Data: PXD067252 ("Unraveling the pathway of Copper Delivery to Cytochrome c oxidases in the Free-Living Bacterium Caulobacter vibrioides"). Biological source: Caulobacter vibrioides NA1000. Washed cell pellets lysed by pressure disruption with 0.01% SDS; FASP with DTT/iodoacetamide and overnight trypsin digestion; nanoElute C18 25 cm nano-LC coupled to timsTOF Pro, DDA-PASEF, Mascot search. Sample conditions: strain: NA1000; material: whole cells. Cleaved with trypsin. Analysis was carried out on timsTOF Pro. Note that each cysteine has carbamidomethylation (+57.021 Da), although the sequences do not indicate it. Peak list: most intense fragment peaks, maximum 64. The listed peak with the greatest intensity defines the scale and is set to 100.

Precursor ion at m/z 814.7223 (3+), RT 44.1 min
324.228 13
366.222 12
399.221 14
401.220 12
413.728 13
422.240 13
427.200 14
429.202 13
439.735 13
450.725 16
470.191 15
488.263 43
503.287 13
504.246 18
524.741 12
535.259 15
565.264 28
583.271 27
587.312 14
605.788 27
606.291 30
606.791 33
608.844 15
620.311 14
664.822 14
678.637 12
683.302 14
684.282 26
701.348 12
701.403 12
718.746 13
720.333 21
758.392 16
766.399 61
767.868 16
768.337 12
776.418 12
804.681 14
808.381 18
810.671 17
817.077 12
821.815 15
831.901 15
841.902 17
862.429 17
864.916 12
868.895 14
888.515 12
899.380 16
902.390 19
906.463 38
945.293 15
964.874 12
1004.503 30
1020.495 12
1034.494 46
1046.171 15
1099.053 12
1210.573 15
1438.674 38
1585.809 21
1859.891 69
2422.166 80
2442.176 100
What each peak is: 899.38 (y8), 1210.57 (y11 +PTI), 605.79 (y11^2+), 1438.67 (y13 +PM), 1859.89 (y18), 470.19 (b4), 583.27 (b5 +L), 808.38 (b8 +PGA), 1004.50 (b10 +PV), 565.26 (b5-H2O), 399.22 (int(PTIS)), 422.24 (int(PGAPV)), 427.20 (int(PMPT)), 606.29 (y11^2+ isotope), 606.79 (y11^2+ 2nd isotope)
Suggested sequence: ENEPLPGAPVPMPTISGACFAMR (90%)
Mods: only the fixed ones; Mass error: -3.7 ppm; Matched intensity: 28%; Backbone bonds with an ion: 6 of 22; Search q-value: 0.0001; Organism: Caulobacter vibrioides; Precursor neutral mass: 2441.145 Da; Order not shown by the fragments: E1-P4, P6-A8, P9-V10, P11-M12, P13-I15, S16-R23